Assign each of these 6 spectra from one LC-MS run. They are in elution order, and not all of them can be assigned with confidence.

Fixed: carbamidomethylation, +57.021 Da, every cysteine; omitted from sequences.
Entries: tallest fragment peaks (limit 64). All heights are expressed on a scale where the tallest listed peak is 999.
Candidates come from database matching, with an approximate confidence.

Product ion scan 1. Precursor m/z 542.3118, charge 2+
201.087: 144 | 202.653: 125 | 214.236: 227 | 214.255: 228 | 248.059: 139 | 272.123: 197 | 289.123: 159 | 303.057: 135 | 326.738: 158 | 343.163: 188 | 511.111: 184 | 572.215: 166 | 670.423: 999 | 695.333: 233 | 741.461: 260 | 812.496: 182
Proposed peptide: AAEAAPVVK(+72.02)R
Assignment confidence: tentative
Not ruled out: none in contention
Fragment assignments:
201.087: 144 internal AE | 202.653: 125 ? | 214.236: 227 ? | 214.255: 228 ? | 248.059: 139 ? | 272.123: 197 b3 | 289.123: 159 ? | 303.057: 135 ? | 326.738: 158 ? | 343.163: 188 b4 | 511.111: 184 ? | 572.215: 166 ? | 670.423: 999 y5 | 695.333: 233 ? | 741.461: 260 y6 | 812.496: 182 y7

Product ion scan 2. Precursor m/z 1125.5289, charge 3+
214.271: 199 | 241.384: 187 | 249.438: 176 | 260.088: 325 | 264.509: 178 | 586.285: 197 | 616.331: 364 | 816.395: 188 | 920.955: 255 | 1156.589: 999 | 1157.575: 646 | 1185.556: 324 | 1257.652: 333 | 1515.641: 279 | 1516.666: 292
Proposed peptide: SDGAPASDSKPGSSEAAPSSK(+72.02)ETPAATEAPSSTPK with an M+2 precursor
Assignment confidence: doubtful
Not ruled out: none in contention
Fragment assignments:
214.271: 199 ? | 241.384: 187 ? | 249.438: 176 ? | 260.088: 325 b3 | 264.509: 178 ? | 586.285: 197 internal PASDSK | 616.331: 364 y6 | 816.395: 188 y8 | 920.955: 255 y18-NH3++ | 1156.589: 999 y12 | 1157.575: 646 ? | 1185.556: 324 ? | 1257.652: 333 y13 | 1515.641: 279 b17 | 1516.666: 292 ?

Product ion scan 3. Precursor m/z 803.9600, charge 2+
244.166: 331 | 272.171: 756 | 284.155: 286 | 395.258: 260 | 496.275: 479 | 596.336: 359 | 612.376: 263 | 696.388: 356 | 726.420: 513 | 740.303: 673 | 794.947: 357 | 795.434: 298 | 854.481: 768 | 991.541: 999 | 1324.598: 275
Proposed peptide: ITLSK(+72.02)HQNVQLPR with an M+1 precursor
Assignment confidence: fairly confident
Not ruled out: none in contention
Formula: C70H120N22O21
Share of listed intensity explained: 70%
Taxon: Homo sapiens
Fragment assignments:
244.166: 331 ? | 272.171: 756 y2 | 284.155: 286 ? | 395.258: 260 ? | 496.275: 479 y8++ | 596.336: 359 y9++ | 612.376: 263 y5 | 696.388: 356 y11++ | 726.420: 513 y6 | 740.303: 673 ? | 794.947: 357 parent-NH3++ | 795.434: 298 ? | 854.481: 768 y7 | 991.541: 999 y8 | 1324.598: 275 ?

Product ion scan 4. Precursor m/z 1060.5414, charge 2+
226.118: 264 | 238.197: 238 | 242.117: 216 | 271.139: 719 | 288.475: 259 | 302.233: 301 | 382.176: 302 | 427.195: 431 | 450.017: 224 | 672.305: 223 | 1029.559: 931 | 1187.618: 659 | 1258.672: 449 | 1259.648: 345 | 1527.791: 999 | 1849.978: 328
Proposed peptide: GNVFSSPTAAGTPNK(+72.02)ETAGLK with an M+1 precursor
Assignment confidence: doubtful
Not ruled out: GNVFSSPTAAGTPNKETAGLK(+72.02) with an M+1 precursor, doubtful
Fragment assignments, assuming the first:
226.118: 264 ? | 238.197: 238 ? | 242.117: 216 ? | 271.139: 719 b3 | 288.475: 259 ? | 302.233: 301 ? | 382.176: 302 ? | 427.195: 431 ? | 450.017: 224 ? | 672.305: 223 b7-NH3 | 1029.559: 931 y9 | 1187.618: 659 y11 | 1258.672: 449 y12 | 1259.648: 345 ? | 1527.791: 999 y15 | 1849.978: 328 ?

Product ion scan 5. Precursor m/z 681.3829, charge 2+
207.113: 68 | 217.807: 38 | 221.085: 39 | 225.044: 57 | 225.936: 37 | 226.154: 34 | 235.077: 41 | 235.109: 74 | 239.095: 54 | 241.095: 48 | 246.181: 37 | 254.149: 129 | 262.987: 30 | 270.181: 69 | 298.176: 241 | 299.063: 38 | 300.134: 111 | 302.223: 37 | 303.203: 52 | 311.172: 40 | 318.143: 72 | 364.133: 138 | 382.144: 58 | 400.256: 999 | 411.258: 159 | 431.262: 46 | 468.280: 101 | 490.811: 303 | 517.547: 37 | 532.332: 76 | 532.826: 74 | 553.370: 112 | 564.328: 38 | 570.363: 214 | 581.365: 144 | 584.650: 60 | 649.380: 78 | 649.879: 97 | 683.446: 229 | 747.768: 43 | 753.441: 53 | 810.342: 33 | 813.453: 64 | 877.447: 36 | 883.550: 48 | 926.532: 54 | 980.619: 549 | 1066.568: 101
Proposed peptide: FSM(+15.99)PK(+72.02)IGIPGVK
Assignment confidence: leaning
Not ruled out: none in contention
Fragment assignments:
207.113: 68 a2 | 217.807: 38 ? | 221.085: 39 ? | 225.044: 57 ? | 225.936: 37 ? | 226.154: 34 ? | 235.077: 41 internal SM(+15.99) | 235.109: 74 b2 | 239.095: 54 ? | 241.095: 48 ? | 246.181: 37 y2 | 254.149: 129 internal PGV | 262.987: 30 ? | 270.181: 69 internal PK(+72.02)-CO | 298.176: 241 internal PK(+72.02) | 299.063: 38 ? | 300.134: 111 ? | 302.223: 37 ? | 303.203: 52 y3 | 311.172: 40 ? | 318.143: 72 b3-CH4SO | 364.133: 138 b3-H2O | 382.144: 58 b3 | 400.256: 999 y4 | 411.258: 159 internal PK(+72.02)I | 431.262: 46 ? | 468.280: 101 internal PK(+72.02)IG | 490.811: 303 y9++ | 517.547: 37 ? | 532.332: 76 y10-CH4SO++ | 532.826: 74 ? | 553.370: 112 ? | 564.328: 38 y10++ | 570.363: 214 y6 | 581.365: 144 internal PK(+72.02)IGI | 584.650: 60 ? | 649.380: 78 parent-CH4SO++ | 649.879: 97 parent-CH4SO++ iso1 | 683.446: 229 y7 | 747.768: 43 ? | 753.441: 53 ? | 810.342: 33 ? | 813.453: 64 ? | 877.447: 36 ? | 883.550: 48 ? | 926.532: 54 ? | 980.619: 549 y9 | 1066.568: 101 ?

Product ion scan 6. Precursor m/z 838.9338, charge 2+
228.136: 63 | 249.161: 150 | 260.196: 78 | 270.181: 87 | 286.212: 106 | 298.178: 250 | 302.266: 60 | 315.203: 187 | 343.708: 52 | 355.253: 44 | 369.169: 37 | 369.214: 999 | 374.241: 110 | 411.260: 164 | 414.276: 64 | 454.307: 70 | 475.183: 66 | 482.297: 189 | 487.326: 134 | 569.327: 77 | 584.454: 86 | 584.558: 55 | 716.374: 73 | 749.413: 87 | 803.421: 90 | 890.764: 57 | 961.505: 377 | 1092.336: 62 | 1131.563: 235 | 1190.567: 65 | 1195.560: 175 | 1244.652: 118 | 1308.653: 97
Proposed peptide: APK(+72.02)ISM(+15.99)PDFDLNLK
Assignment confidence: leaning
Not ruled out: none in contention
Fragment assignments:
228.136: 63 internal LN | 249.161: 150 ? | 260.196: 78 y2 | 270.181: 87 internal PK(+72.02)-CO | 286.212: 106 ? | 298.178: 250 internal PK(+72.02) | 302.266: 60 ? | 315.203: 187 ? | 343.708: 52 ? | 355.253: 44 ? | 369.169: 37 ? | 369.214: 999 b3 | 374.241: 110 y3 | 411.260: 164 internal PK(+72.02)I | 414.276: 64 ? | 454.307: 70 a4 | 475.183: 66 internal PDFD | 482.297: 189 b4 | 487.326: 134 y4 | 569.327: 77 b5 | 584.454: 86 ? | 584.558: 55 ? | 716.374: 73 b6 | 749.413: 87 y6 | 803.421: 90 y13++ | 890.764: 57 ? | 961.505: 377 y8 | 1092.336: 62 ? | 1131.563: 235 y10-CH4SO | 1190.567: 65 ? | 1195.560: 175 y10 | 1244.652: 118 y11-CH4SO | 1308.653: 97 y11

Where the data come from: Source organism: Homo sapiens. Recorded for this sample: strain: HepG2; material: cells; health: hepatoblastoma; genotype: SIRT1 knockout; extract: lysine lactylation peptide enrichment (pan anti-Kla). The peptides come from proteins digested with trypsin. Spectra from Q Exactive HF, fragmentation method HCD.